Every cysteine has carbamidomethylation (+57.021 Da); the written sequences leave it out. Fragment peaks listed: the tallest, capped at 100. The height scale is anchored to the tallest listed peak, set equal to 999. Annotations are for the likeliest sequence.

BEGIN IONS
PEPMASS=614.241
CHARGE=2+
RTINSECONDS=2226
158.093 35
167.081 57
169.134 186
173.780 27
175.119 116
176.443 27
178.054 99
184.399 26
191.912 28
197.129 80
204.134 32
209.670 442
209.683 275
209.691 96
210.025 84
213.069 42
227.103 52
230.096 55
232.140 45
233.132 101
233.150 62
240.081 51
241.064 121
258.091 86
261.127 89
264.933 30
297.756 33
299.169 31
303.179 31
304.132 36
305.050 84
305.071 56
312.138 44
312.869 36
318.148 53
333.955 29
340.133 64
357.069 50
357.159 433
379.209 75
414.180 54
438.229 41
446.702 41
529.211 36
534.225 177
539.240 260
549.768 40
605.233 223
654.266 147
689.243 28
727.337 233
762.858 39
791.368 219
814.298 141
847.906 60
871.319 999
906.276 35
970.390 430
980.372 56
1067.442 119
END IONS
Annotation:
y(7): 871.32
b(3): 357.16
y(8): 970.39
y(4): 539.24
parent-18(2+): 605.23
internal PV-28: 169.13
y(9)(2+): 534.23
y(5): 654.27
y(6): 814.30
y(9): 1067.44
y(1): 175.12
b(2): 258.09
internal PV: 197.13
y(3): 379.21
a(2): 230.10
b(4): 414.18
b(2)-18: 240.08
y(2): 232.14
internal PVGCD: 529.21
y(1)-17: 158.09
b(6): 689.24
Best candidate: CPVGCDCFGR
Assignment confidence: 0.99
Modified residues: only the fixed ones; Elemental formula: C48H74N16O16S3; Matched intensity: 56%; Protein: Carboxypeptidase N subunit 2 (Cpn2, Q9DBB9); Position in protein: 22-31; Protein's organism: Mus musculus; Termini: one end was not made by the enzyme; Order taken from the database: none

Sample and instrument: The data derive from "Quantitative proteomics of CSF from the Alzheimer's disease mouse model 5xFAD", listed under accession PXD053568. The origin of the sample is Mus musculus. Experimental condition: material: cerebrospinal fluid. The peptides result from digestion with trypsin. Instrument: Q Exactive HF (fragmentation by HCD).